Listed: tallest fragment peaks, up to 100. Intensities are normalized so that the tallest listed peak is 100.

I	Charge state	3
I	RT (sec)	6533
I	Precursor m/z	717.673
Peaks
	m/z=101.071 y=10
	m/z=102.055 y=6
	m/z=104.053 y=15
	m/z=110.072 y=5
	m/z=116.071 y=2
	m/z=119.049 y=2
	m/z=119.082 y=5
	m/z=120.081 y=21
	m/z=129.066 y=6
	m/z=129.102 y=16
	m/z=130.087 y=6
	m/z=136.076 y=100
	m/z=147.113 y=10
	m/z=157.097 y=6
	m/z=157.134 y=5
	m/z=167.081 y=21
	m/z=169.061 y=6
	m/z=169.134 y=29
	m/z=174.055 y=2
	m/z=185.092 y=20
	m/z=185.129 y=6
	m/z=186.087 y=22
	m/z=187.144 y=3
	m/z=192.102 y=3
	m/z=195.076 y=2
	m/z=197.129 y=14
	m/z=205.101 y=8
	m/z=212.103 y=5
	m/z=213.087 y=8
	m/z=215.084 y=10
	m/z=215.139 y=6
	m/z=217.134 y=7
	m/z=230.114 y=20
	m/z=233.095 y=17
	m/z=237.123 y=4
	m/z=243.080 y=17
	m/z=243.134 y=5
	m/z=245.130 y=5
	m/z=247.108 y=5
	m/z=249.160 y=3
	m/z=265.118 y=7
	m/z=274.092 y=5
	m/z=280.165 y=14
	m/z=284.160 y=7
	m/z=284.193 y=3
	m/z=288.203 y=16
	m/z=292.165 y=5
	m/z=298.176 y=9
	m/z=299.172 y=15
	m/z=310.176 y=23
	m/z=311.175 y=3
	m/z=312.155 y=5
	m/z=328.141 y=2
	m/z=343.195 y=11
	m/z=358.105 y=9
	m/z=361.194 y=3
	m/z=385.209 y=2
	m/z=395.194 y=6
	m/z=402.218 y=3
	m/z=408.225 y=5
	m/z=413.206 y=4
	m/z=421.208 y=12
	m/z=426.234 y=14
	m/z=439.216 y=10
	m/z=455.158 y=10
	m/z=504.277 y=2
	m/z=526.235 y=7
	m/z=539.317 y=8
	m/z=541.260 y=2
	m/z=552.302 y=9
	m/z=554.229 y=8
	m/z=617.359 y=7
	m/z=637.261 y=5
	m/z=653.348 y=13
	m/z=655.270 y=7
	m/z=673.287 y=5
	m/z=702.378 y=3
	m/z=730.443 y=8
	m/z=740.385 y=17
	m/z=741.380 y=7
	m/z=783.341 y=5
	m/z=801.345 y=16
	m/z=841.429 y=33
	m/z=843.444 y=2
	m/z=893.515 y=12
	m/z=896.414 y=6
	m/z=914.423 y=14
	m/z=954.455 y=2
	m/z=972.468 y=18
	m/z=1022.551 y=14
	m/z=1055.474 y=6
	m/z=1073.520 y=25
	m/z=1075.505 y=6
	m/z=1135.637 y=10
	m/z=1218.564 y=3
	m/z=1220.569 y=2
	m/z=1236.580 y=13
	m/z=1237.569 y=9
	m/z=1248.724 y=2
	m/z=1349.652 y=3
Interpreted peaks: y1 +K (147.113) | y2 +Y (310.176) | y3 +E (439.216) | y4 +L (552.302) | y5 +T (653.348) | y6 +S (740.385) | y7 +T (841.429) | y8 +M (972.468) | y9 +T (1073.520) | y10 +Y (1236.580) | y11 +L (1349.652) | b6 (673.287) | b7 +Q (801.345) | b8 +L (914.423) | y1-H2O (129.102) | y1-NH3 (130.087) | y2-H2O (292.165) | y3-H2O (421.208) | y8-H2O (954.455) | y10-H2O (1218.564) | b2-H2O (243.080) | b3-H2O (358.105) | b4-H2O (455.158) | b5-H2O (554.229) | b6-H2O (655.270) | b7-H2O (783.341) | b8-H2O (896.414) | a1 (102.055) | a2 (233.095) | precursor^2 (1075.505) | int. PV-CO (169.134) | int. DP-CO (185.092) | int. TL-CO (187.144) | int. PV (197.129) | int. TQ-H2O (212.103) | int. DP (213.087) | int. TL (215.139) | int. TQ (230.114) | int. YT-CO (237.123) | int. LE (243.134) | int. YT-H2O (247.108) | int. YT (265.118) | int. PVT-H2O (280.165) | int. PVT (298.176) | int. DPV (312.155) | int. TQL (343.195) | int. DPVT (413.206) | int. PVTQ (426.234) | int. PVTQL (539.317) | int. PVTQLY (702.378) | Imm-Q (101.071) | Imm-M (104.053) | Imm-Y (136.076)
Suggested sequence: EMDPVTQLYTMTSTLEYK as its M+1 isotope - 90%
PTMs: none; Monoisotopic mass: 2148.9959 Da; From protein: CD166 antigen (ALCAM, Q13740); Species: Homo sapiens; Residues the ladder does not order: E1-T6

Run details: The biological source of the sample is Homo sapiens. Fragmentation was carried out by HCD.